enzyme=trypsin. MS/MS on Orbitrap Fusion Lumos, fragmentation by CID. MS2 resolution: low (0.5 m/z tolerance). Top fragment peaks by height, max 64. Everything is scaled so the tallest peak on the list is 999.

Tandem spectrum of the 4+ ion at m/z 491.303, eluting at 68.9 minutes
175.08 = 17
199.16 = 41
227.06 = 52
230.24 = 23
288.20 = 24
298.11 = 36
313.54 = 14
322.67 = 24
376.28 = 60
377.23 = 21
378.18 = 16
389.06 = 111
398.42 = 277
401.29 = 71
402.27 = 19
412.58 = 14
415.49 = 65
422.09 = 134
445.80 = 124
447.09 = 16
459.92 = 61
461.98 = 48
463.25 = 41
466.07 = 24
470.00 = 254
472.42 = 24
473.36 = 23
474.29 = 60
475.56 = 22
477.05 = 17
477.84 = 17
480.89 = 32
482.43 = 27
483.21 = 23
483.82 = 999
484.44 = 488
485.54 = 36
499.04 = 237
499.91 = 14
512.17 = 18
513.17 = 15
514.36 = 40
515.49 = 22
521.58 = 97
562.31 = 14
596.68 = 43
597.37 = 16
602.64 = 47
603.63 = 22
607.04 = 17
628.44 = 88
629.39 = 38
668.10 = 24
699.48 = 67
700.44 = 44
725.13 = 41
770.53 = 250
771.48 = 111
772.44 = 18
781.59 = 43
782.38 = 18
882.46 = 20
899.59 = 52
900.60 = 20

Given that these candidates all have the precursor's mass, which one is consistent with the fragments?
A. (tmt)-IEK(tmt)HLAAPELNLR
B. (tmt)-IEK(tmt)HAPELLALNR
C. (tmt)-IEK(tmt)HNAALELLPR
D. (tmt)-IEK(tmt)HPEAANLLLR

Pick D, (tmt)-IEK(tmt)HPEAANLLLR. How many b and y ions does each candidate match? 12 for A, 14 for B, 11 for C and 22 for D.

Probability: 0.99
Labelled peaks: 288.20 y2 | 401.29 y3 | 514.36 y4 | 628.44 y5 | 699.48 y6 | 770.53 y7 | 899.59 y8 | 499.04 y9^2 | 472.42 b2 | 398.42 b6^3 | 422.09 b7^3 | 668.10 b8^2 | 445.80 b8^3 | 725.13 b9^2 | 781.59 b10^2 | 521.58 b10^3 | 483.82 b4^2 or b9^3 | 402.27 y3 isotope | 629.39 y5 isotope | 771.48 y7 isotope | 900.60 y8 isotope